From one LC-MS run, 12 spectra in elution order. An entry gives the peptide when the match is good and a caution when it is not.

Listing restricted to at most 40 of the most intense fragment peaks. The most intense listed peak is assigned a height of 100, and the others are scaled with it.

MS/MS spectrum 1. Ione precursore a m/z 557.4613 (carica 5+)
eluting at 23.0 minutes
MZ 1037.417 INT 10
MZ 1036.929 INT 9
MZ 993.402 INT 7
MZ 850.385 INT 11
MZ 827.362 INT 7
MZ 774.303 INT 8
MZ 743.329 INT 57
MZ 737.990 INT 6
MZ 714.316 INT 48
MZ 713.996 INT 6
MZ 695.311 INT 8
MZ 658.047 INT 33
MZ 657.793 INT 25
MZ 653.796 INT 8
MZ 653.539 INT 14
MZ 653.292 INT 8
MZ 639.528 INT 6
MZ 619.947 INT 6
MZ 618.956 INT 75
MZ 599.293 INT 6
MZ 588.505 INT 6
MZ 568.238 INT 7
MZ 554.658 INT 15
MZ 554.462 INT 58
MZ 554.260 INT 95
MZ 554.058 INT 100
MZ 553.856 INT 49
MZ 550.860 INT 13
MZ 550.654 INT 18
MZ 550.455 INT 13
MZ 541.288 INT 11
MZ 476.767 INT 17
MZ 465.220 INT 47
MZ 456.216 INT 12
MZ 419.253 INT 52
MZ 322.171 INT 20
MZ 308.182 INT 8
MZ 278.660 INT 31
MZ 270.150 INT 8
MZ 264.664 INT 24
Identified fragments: b2++ at 278.660, b1+ at 419.253, b6-H2O++ at 456.216, b6++ at 465.220, y5++ at 476.767, y6++ at 541.288, p-H2O^5 at 553.856, p-NH3^5 at 554.058, p-NH3^5 isotope at 554.260, p-NH3^5 2nd isotope at 554.462, p-NH3^5 3rd isotope at 554.658, b12+++ at 568.238, y12+++ at 618.956, y14+++ at 695.311, y15+++ at 714.316, y16+++ at 743.329
Call: [TMTpro]-NHSGNDERDEEDEERESK[TMTpro]
Estimated confidence: probable, 90%
Calculated monoisotopic mass: 2782.2887 Da
Precursor mass error: -6.7 ppm
Explained intensity: 71%

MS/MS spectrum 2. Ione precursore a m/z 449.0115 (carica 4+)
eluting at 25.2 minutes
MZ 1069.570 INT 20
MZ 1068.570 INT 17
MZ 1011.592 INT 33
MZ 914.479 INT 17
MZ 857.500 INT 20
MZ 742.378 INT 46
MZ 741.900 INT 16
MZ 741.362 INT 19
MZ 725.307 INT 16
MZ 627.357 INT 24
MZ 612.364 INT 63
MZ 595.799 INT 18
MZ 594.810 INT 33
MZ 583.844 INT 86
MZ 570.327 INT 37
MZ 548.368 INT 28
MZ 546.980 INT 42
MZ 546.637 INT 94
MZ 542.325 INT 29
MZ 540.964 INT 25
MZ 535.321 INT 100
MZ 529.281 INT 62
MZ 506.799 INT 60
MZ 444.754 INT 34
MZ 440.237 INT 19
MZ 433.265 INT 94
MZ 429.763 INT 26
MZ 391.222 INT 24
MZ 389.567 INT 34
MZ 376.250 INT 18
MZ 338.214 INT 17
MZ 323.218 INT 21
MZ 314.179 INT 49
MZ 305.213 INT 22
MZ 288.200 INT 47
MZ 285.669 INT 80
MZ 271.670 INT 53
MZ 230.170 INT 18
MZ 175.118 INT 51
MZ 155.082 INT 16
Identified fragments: int. GP at 155.082, b3++ at 285.669, tag ion at 305.213, b4++ at 314.179, y7+++ at 338.214, b1+ at 376.250, y9+++ at 389.567, b6++ at 391.222, b2+ at 433.265, p-NH3++++ at 444.754, y8++ at 535.321, a3+ at 542.325, y2+ at 548.368, b3+ at 570.327, y9++ at 583.844, y10++ at 612.364, b4+ at 627.357
Call: [TMTpro]-AGHGPGPGPGRPK[TMTpro]
Estimated confidence: confident, 99%
Calculated monoisotopic mass: 1792.0353 Da
Precursor mass error: -10.3 ppm
Explained intensity: 49%

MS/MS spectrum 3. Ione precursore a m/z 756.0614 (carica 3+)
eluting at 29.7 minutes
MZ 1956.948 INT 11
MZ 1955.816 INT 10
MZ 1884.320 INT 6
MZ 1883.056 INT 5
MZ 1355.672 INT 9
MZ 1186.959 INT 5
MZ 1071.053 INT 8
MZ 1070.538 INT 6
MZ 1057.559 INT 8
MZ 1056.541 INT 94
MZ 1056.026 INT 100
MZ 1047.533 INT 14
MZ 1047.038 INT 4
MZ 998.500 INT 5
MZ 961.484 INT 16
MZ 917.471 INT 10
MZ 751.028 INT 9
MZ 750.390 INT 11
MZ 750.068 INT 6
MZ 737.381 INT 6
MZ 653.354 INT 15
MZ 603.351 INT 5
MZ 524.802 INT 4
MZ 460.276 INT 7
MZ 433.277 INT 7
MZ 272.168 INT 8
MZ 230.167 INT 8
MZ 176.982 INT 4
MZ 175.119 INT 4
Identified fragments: y1+ at 175.119, y2+ at 272.168, b1+ at 433.277, y5++ at 460.276, y6++ at 524.802, y8++ at 653.354, p-H2O+++ at 750.068, p-NH3+++ at 750.390, y13++ at 917.471, b6+ at 961.484
Call: [TMTpro]-QGINEDQEESQK[TMTpro]PR
Estimated confidence: probable, 90%
Calculated monoisotopic mass: 2265.1846 Da
Precursor mass error: -9.8 ppm
Explained intensity: 22%
Protein: tRNA methyltransferase 10 homolog A (TRMT10A, Q8TBZ6)
Residues: 19-32

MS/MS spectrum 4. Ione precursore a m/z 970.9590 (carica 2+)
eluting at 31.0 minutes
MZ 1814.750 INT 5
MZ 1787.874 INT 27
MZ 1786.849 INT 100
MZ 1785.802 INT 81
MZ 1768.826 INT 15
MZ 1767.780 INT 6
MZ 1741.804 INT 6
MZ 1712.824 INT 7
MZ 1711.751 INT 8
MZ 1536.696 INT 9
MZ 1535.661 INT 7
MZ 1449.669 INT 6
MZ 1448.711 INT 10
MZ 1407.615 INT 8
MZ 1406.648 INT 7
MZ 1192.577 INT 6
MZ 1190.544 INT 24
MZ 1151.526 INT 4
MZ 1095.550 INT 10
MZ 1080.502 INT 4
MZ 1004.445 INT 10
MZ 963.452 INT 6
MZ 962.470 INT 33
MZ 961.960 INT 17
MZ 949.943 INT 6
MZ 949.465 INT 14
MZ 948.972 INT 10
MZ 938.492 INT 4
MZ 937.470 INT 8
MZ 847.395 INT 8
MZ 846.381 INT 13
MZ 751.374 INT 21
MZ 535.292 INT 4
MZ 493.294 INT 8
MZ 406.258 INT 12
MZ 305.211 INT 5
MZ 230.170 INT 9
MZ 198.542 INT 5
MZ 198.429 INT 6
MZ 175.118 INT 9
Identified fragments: y1+ at 175.118, tag ion at 305.211, b1+ at 406.258, b2+ at 535.292, b4+ at 751.374, y8+ at 846.381, b6+ at 937.470, p-H2O++ at 961.960, p-H2O++ isotope at 962.470, y10+ at 1004.445, b8+ at 1095.550, y12+ at 1190.544, b9+ at 1192.577, y15+ at 1535.661
Call: [TMTpro]-TETDSVGTPQSNGGMR
Estimated confidence: probable, 90%
Calculated monoisotopic mass: 1939.9230 Da
Precursor mass error: -10.1 ppm
Explained intensity: 32%
Protein: Rac GTPase-activating protein 1 (RACGAP1, Q9H0H5)
Residues: 270-285

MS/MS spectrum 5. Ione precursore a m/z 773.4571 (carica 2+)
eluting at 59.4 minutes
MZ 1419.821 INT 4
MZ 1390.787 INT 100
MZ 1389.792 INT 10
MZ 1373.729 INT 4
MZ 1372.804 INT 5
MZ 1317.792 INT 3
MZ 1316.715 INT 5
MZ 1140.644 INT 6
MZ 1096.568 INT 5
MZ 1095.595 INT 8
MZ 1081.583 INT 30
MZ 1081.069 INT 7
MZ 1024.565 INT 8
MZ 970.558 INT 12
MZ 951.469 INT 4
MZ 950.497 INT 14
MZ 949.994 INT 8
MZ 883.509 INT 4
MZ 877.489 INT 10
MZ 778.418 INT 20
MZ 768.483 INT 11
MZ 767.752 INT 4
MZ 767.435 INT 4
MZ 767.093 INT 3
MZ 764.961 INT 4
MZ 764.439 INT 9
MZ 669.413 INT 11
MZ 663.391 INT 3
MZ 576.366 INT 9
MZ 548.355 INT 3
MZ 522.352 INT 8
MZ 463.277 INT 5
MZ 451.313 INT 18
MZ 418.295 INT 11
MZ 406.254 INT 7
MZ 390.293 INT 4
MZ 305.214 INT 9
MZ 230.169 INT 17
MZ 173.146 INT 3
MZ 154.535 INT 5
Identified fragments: b1+ at 406.254, y1+ at 451.313, b2+ at 463.277, y2+ at 522.352, a3+ at 548.355, b3+ at 576.366, b4+ at 663.391, y3+ at 669.413, p-H2O++ at 764.439, y4+ at 768.483, b5+ at 778.418, b6+ at 877.489, y5+ at 883.509, y6+ at 970.558, b7+ at 1024.565, b8+ at 1095.595, y8+ at 1140.644
Call: [TMTpro]-TGISDVFAK[TMTpro]
Estimated confidence: confident, 99%
Calculated monoisotopic mass: 1544.9059 Da
Precursor mass error: -4.1 ppm
Explained intensity: 37%
Protein: Nucleolin (NCL, P19338)
Residues: 325-333

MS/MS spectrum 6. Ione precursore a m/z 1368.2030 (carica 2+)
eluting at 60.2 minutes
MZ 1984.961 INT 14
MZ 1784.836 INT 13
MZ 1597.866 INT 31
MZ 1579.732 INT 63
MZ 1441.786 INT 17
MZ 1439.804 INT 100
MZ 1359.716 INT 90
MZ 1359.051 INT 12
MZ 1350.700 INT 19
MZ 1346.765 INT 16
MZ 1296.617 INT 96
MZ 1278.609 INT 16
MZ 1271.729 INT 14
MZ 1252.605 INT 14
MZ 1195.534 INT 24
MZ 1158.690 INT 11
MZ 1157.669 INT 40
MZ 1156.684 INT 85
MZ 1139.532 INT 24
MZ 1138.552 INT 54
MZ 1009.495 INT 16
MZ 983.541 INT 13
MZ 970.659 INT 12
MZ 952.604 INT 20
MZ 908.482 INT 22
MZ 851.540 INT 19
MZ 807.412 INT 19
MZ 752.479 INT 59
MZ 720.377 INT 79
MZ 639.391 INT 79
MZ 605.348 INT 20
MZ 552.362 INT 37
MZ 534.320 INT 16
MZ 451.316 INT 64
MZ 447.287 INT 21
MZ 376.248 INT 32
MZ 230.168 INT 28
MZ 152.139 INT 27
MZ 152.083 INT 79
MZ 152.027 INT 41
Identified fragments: b1+ at 376.248, b2+ at 447.287, y1+ at 451.316, b3+ at 534.320, y2+ at 552.362, b4+ at 605.348, y3+ at 639.391, b5+ at 720.377, y4+ at 752.479, b6+ at 807.412, y5+ at 851.540, b7+ at 908.482, y6+ at 952.604, b8+ at 1009.495, b9+ at 1138.552, y8+ at 1156.684, y9+ at 1271.729, b11-H2O+ at 1278.609, b11+ at 1296.617, p-NH3++ at 1359.716, y11+ at 1439.804, b14+ at 1579.732, y13+ at 1597.866
Call: [TMTpro]-AASADSTTEGTPADGFTVLSTK[TMTpro]
Estimated confidence: confident, 99%
Calculated monoisotopic mass: 2734.4158 Da
Precursor mass error: -8.9 ppm
Explained intensity: 72%

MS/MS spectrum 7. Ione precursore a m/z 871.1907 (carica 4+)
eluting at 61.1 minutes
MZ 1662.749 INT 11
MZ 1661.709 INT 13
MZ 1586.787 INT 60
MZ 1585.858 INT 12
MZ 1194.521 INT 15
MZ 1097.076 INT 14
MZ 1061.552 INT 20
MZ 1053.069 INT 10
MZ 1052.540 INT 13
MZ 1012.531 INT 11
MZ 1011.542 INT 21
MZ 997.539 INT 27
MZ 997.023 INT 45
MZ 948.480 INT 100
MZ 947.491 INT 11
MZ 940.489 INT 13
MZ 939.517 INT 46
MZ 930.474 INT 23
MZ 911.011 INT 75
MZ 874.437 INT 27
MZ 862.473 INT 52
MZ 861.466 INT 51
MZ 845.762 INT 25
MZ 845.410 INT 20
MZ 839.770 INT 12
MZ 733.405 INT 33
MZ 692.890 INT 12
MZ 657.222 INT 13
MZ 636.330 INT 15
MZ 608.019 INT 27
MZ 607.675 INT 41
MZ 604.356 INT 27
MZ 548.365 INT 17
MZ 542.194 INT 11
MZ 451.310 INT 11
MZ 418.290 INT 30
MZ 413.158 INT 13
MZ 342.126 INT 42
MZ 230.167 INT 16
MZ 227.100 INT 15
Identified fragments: int. PE at 227.100, int. PED at 342.126, b1+ at 418.290, y1+ at 451.310, b3+ at 604.356, y14+++ at 607.675, y10++ at 692.890, b4+ at 733.405, y21+++ at 845.410, b5+ at 861.466, y13++ at 862.473, y22+++ at 874.437, y14++ at 911.011, b6-H2O+ at 930.474, y15++ at 939.517, b6+ at 948.480, y16++ at 997.023, y7+ at 1011.542, y17-H2O++ at 1052.540, y17++ at 1061.552, y18++ at 1097.076, b13+ at 1661.709
Call: [TMTpro]-IGEEQSPEDAEDGPPELLFIHGGHTAK[TMTpro]
Estimated confidence: probable, 90%
Calculated monoisotopic mass: 3480.7658 Da
Precursor mass error: -9.2 ppm
Explained intensity: 69%
Protein: Histone-binding protein RBBP4 (RBBP4, Q09028)
Residues: 350-376

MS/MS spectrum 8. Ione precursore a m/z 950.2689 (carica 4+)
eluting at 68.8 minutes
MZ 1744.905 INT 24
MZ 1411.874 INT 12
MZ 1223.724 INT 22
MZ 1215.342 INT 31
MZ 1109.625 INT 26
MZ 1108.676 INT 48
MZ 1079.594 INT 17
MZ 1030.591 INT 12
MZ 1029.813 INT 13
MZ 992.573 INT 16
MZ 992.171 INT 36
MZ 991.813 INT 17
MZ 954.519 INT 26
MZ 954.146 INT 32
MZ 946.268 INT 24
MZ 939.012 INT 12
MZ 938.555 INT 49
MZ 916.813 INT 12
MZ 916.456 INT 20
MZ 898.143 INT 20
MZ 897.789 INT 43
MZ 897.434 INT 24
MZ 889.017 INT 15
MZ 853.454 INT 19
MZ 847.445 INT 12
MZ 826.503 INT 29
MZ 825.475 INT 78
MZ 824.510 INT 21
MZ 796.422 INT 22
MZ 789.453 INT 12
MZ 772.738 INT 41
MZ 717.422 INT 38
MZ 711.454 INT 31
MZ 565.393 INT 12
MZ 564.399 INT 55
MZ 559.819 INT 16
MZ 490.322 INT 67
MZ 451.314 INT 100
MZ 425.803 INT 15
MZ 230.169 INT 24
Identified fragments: b2++ at 425.803, y1+ at 451.314, b3++ at 490.322, y2+ at 564.399, y3+ at 711.454, b7++ at 717.422, b9++ at 789.453, b21+++ at 916.456, b22+++ at 954.146, y7+ at 1108.676
Call: [TMTpro]-K[TMTpro]IEPELDGSSPVTSHDSSTNGLINFIK[TMTpro]
Estimated confidence: likely, 80%
Also possible: [TMTpro]-K[TMTpro]IEPELDGSAQVTSHDASTNGLINFIK[TMTpro] at M+1, unlikely, 10%
Another sequence also explains some of the peaks.

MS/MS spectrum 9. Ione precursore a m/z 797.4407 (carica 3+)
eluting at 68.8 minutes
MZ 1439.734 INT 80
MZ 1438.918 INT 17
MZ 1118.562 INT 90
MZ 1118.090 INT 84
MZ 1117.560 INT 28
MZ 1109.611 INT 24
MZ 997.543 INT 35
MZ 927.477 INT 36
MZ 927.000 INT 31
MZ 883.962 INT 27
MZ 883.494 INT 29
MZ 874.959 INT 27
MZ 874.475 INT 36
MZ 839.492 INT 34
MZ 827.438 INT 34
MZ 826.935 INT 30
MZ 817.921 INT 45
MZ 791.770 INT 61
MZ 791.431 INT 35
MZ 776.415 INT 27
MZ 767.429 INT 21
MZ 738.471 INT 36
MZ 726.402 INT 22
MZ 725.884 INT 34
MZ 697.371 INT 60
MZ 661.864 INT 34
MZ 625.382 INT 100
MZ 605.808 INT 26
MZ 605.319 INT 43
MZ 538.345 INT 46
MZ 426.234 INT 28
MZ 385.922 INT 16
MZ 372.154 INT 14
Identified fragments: b4++ at 426.234, y2+ at 538.345, b7++ at 605.319, y3+ at 625.382, b8++ at 661.864, b9++ at 697.371, b10++ at 725.884, y4+ at 738.471, b11++ at 776.415, p-H2O+++ at 791.431, p-NH3+++ at 791.770, b12-H2O++ at 817.921, b12++ at 826.935, b12++ isotope at 827.438, b13-H2O++ at 874.475, b13-NH3++ at 874.959, b13++ at 883.494, b14++ at 927.000
Call: [TMTpro]-FRQDLMNIAGTTLSSK[TMTpro]
Estimated confidence: confident, 99%
Calculated monoisotopic mass: 2389.3285 Da
Precursor mass error: -11.8 ppm
Explained intensity: 57%

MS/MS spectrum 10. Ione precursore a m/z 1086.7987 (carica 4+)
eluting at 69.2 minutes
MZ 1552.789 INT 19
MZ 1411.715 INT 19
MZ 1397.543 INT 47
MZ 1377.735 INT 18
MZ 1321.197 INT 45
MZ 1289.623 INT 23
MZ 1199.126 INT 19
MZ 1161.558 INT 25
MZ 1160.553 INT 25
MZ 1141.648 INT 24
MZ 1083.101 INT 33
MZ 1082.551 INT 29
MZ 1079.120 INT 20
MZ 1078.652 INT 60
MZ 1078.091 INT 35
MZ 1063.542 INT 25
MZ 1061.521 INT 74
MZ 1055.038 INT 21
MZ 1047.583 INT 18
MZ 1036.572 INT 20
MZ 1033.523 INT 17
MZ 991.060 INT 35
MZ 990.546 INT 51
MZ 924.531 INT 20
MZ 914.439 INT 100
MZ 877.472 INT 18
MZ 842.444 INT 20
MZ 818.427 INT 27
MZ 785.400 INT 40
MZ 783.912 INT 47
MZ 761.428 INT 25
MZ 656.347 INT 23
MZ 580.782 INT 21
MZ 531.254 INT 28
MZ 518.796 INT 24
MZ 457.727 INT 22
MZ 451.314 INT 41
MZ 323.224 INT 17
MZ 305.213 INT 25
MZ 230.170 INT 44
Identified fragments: tag ion at 305.213, y5++ at 518.796, b3+ at 656.347, b4+ at 785.400, y16+++ at 842.444, b5+ at 914.439, y11++ at 990.546, y5+ at 1036.572, b6+ at 1061.521, p-NH3++++ at 1082.551, b8+ at 1289.623
Call: [TMTpro]-STYEEFVEGTGSLDEDTSLPEGLK[TMTpro]DWNK[TMTpro]ER
Estimated confidence: probable, 90%
Calculated monoisotopic mass: 4343.1903 Da
Precursor mass error: -5.7 ppm
Explained intensity: 35%
Protein: Mitochondrial inner membrane m-AAA protease component AFG3L2 (AFG3L2, Q9Y4W6)
Residues: 754-783

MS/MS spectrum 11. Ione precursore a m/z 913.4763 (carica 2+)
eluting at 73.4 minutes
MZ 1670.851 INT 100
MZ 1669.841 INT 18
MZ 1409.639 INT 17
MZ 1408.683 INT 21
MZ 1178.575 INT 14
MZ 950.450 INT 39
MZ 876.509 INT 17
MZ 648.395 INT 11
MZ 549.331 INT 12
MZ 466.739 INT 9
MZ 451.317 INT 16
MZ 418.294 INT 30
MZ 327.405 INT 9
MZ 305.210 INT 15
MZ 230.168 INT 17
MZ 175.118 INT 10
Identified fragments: y1+ at 175.118, tag ion at 305.210, b1+ at 418.294, b2+ at 549.331, b3+ at 648.395, b5+ at 876.509, y9+ at 950.450, y11+ at 1178.575, y13+ at 1408.683
Call: [TMTpro]-IMVLDGGMGTMIQR
Estimated confidence: probable, 90%
Calculated monoisotopic mass: 1824.9585 Da
Precursor mass error: -11.2 ppm
Explained intensity: 48%

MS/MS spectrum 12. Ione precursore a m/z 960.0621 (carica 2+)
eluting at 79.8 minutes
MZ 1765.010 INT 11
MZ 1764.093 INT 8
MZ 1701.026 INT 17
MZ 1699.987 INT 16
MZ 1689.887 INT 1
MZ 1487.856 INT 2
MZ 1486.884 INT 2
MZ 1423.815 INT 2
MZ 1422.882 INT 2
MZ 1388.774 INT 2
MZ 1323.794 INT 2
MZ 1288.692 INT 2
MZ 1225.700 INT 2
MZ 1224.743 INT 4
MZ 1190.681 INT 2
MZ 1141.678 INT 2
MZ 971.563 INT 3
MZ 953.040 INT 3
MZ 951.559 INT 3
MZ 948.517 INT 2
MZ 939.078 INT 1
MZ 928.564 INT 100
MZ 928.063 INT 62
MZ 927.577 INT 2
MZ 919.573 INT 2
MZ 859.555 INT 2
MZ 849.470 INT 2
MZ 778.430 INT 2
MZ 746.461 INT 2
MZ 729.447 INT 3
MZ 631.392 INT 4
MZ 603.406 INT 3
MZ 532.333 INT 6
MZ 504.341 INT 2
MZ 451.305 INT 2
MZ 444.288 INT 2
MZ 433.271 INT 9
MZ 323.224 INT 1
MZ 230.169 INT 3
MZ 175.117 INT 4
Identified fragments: y1+ at 175.117, b1+ at 433.271, y4+ at 444.288, a2+ at 504.341, b2+ at 532.333, a3+ at 603.406, b3+ at 631.392, y7+ at 729.447, b4+ at 778.430, b5+ at 849.470, p-CH4SO++ at 928.063, p-CH4SO++ isotope at 928.564, p-NH3++ at 951.559, y9+ at 971.563, y11+ at 1141.678, b8+ at 1190.681, y12+ at 1288.692
Call: [TMTpro]-QVVM[Oxidation]AVLEALTGVLR
Estimated confidence: probable, 90%
Calculated monoisotopic mass: 1918.1246 Da
Precursor mass error: -7.8 ppm
Explained intensity: 70%
Protein: Importin-4 (IPO4, Q8TEX9)
Residues: 766-780

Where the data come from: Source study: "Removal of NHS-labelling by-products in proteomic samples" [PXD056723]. Species in the dataset: Homo sapiens and Bos taurus. Conditions of this sample: strain: Expi293; material: cell line tryptic peptides; treatment: Tris quench. The protein sample was treated with trypsin for digestion. Recorded with HCD fragmentation (instrument: Orbitrap Ascend).